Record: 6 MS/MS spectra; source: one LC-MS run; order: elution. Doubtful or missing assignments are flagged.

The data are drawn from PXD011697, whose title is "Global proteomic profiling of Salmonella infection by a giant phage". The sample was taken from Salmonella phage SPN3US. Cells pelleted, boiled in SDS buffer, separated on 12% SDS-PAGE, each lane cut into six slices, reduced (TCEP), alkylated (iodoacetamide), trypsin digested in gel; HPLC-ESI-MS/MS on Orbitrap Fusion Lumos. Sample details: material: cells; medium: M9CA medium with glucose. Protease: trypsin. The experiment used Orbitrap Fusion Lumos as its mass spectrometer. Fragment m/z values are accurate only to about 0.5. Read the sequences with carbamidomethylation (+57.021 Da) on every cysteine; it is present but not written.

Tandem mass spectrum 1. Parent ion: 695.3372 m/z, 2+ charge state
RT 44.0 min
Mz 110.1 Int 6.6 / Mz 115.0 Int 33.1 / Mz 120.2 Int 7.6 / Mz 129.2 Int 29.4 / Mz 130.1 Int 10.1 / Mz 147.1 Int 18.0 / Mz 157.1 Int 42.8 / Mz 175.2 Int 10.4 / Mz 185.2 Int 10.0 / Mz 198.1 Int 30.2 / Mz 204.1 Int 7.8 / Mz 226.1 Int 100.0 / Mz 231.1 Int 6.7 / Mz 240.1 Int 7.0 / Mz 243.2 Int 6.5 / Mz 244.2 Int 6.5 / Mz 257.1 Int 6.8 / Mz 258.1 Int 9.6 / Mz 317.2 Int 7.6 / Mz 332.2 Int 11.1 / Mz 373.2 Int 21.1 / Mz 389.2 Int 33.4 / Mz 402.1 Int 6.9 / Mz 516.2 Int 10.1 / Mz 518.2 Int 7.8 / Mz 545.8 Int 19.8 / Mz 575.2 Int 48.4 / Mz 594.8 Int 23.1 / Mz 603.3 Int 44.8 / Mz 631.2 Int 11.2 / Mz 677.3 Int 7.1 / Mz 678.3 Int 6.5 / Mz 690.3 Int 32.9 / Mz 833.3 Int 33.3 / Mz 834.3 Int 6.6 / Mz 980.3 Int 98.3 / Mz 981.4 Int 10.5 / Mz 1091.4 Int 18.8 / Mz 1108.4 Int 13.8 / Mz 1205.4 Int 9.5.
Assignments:
| m/z | ion |
|---|---|
| 147.1 | y1 +K |
| 332.2 | y3 +GQ |
| 389.2 | y4 +G |
| 518.2 | y5 +E |
| 575.2 | y6 +G |
| 690.3 | y7 +D |
| 833.3 | y8 +E(me) |
| 980.3 | y9 +F |
| 1108.4 | y10 +Q |
| 1205.4 | y11 +P |
| 603.3 | y11 2+ |
| 185.2 | b2 +AL |
| 257.1 | y2-H2O |
| 258.1 | y2-NH3 |
| 1091.4 | y10-NH3 |
| 545.8 | y10-H2O 2+ |
| 157.1 | a2 |
| 129.2 | y1-H2O or y2-H2O 2+ |
| 120.2 | imm F |
| 834.3 | y8 M+1 |
| 981.4 | y9 M+1 |
Sequence: ALPQFE(me)DGEGGQK, 90%
Modifications: methylation on E6

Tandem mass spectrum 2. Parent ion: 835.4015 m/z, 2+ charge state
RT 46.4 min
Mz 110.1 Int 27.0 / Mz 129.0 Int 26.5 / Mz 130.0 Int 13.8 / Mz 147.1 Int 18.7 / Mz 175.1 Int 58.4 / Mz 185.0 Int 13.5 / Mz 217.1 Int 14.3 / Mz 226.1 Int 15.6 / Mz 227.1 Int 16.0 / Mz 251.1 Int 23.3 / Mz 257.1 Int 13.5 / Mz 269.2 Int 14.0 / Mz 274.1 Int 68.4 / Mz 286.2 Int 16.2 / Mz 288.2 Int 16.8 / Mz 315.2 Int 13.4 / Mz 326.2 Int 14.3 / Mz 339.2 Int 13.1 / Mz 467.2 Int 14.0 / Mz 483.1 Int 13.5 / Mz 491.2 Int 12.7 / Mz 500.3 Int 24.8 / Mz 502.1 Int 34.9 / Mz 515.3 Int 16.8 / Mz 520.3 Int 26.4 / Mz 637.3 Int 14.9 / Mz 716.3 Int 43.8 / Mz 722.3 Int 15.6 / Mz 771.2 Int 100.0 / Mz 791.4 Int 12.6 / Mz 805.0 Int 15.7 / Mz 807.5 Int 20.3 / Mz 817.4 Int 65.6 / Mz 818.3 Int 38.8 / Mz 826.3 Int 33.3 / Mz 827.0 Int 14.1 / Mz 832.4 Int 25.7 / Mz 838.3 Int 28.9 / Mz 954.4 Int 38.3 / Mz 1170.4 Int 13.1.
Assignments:
| m/z | ion |
|---|---|
| 175.1 | y1 +R |
| 274.1 | y2 +V |
| 500.3 | y4 +PE |
| 637.3 | y5 +H |
| 954.4 | y7 +VW(diox) |
| 771.2 | y12 2+ |
| 286.2 | b2 +ER |
| 502.1 | b4 +TD |
| 716.3 | b6 +VD |
| 1170.4 | b9 +VW(diox)H |
| 257.1 | y2-NH3 |
| 483.1 | y4-NH3 |
| 838.3 | y6-NH3 |
| 269.2 | b2-NH3 |
| 826.3 | precursor-H2O 2+ |
| 110.1 | imm H |
Sequence: ERTDVDVW(diox)HPEVR, 90%
Modifications: dioxidation on W8

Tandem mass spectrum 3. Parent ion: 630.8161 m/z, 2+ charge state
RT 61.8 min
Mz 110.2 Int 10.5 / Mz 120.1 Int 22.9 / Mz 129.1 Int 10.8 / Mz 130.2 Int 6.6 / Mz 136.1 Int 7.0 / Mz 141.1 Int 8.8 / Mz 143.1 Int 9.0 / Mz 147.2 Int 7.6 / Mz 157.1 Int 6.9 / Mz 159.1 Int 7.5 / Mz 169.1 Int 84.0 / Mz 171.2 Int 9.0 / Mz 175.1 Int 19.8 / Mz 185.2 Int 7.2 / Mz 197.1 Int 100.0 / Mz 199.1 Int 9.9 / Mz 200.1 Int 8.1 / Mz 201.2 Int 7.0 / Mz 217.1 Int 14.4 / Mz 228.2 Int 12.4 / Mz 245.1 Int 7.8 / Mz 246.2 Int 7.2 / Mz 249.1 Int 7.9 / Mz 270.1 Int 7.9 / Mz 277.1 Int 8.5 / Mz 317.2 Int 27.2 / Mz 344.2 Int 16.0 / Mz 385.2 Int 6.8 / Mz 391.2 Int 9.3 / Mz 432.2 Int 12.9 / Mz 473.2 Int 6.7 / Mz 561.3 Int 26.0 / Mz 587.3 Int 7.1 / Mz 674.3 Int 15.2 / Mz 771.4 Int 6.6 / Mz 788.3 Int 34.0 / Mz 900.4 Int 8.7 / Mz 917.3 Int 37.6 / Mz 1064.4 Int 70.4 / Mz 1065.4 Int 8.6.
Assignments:
| m/z | ion |
|---|---|
| 175.1 | y1 +R |
| 317.2 | y3 +AA |
| 432.2 | y4 +D |
| 561.3 | y5 +E |
| 674.3 | y6 +I |
| 788.3 | y7 +N |
| 917.3 | y8 +E |
| 1064.4 | y9 +F |
| 197.1 | b2 +(+26)-VA |
| 344.2 | b3 +F |
| 473.2 | b4 +E |
| 587.3 | b5 +N |
| 157.1 | y1-H2O |
| 228.2 | y2-H2O |
| 771.4 | y7-NH3 |
| 900.4 | y8-NH3 |
| 169.1 | a2 |
| 120.1 | imm F |
| 1065.4 | y9 M+1 |
Sequence: (+26)-VAFENIEDAAR, 85%
Modifications: an acetaldehyde adduct on the N-terminus

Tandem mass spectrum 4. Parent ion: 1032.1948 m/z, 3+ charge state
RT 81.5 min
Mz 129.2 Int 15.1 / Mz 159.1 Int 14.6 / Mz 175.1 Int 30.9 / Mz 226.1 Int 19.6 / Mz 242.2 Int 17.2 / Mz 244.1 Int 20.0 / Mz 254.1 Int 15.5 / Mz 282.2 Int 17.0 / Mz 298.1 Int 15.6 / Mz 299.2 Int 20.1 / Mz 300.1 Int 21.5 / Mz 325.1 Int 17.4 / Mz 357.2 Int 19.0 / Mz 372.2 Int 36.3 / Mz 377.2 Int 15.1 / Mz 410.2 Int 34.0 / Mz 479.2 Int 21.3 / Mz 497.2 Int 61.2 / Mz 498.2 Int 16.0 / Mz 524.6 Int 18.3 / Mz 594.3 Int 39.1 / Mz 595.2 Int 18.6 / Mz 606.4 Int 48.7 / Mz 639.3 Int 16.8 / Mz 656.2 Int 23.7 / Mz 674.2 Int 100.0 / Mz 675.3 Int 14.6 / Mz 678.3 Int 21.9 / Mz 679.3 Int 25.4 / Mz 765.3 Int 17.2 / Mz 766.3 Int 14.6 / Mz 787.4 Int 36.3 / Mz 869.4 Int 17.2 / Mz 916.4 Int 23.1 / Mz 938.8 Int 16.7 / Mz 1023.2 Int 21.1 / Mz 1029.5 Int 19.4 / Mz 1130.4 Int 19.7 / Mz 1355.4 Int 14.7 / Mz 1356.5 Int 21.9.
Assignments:
| m/z | ion |
|---|---|
| 372.2 | y3 +PQK |
| 1130.4 | y11 |
| 606.4 | b10 2+ |
| 656.2 | b11 2+ +V |
| 129.2 | y1-H2O |
Sequence: VALQQDHQQYVLIADLQGLTDNGSNPQK via the M+1 peak, 60%

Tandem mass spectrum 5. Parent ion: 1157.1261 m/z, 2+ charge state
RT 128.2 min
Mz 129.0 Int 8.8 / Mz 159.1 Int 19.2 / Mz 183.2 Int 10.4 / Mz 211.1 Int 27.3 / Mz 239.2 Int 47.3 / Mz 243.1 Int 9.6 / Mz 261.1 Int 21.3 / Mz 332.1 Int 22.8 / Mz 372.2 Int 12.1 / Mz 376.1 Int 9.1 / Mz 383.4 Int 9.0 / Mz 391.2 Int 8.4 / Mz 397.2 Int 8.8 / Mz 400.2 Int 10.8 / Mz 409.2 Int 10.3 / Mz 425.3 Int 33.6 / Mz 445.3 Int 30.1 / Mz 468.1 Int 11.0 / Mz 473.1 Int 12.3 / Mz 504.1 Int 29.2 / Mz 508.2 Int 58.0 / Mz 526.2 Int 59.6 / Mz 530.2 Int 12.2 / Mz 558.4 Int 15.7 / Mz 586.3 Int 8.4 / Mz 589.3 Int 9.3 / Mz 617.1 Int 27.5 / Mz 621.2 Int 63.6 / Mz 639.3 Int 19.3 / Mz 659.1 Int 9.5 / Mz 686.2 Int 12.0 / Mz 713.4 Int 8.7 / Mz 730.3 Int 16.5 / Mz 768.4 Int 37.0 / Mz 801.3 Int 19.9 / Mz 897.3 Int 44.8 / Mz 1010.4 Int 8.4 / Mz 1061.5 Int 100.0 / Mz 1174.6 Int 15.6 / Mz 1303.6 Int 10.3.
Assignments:
| m/z | ion |
|---|---|
| 261.1 | y3 +GGK |
| 332.1 | y4 +A |
| 445.3 | y5 +L |
| 558.4 | y6 +I |
| 686.2 | y7 +Q |
| 801.3 | y8 +D |
| 1061.5 | y10 +PY |
| 1174.6 | y11 +L |
| 1303.6 | y12 +E |
| 239.2 | b2 +(+26)-VL |
| 425.3 | b3 +W |
| 526.2 | b4 +T |
| 639.3 | b5 +L |
| 768.4 | b6 +E |
| 897.3 | b7 +E |
| 1010.4 | b8 +L |
| 129.0 | y1-H2O |
| 243.1 | y3-H2O |
| 508.2 | b4-H2O |
| 621.2 | b5-H2O |
| 211.1 | a2 |
| 397.2 | a3 |
| 159.1 | imm W |
Sequence: (+26)-VLWTLEELELPYDQILAGGK, 90%
Modifications: an acetaldehyde adduct on the N-terminus

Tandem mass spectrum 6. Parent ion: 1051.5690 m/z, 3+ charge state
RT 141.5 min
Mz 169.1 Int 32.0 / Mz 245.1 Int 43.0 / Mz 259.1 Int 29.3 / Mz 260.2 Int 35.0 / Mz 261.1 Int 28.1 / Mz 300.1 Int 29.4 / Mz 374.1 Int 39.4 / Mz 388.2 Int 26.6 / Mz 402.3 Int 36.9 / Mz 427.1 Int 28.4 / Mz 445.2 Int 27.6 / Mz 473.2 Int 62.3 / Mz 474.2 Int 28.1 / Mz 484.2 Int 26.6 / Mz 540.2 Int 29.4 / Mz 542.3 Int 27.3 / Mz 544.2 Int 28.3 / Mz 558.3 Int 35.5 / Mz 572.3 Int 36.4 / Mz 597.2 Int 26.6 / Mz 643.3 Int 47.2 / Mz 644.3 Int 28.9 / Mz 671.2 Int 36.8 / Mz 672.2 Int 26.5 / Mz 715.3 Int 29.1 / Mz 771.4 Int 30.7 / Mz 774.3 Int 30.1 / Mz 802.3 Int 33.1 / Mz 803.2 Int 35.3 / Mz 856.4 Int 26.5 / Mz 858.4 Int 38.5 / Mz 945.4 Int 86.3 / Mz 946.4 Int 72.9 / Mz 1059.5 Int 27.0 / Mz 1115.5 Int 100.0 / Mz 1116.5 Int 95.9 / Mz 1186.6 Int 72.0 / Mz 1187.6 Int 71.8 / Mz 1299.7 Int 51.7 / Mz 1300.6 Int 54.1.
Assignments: none made
Sequence: unknown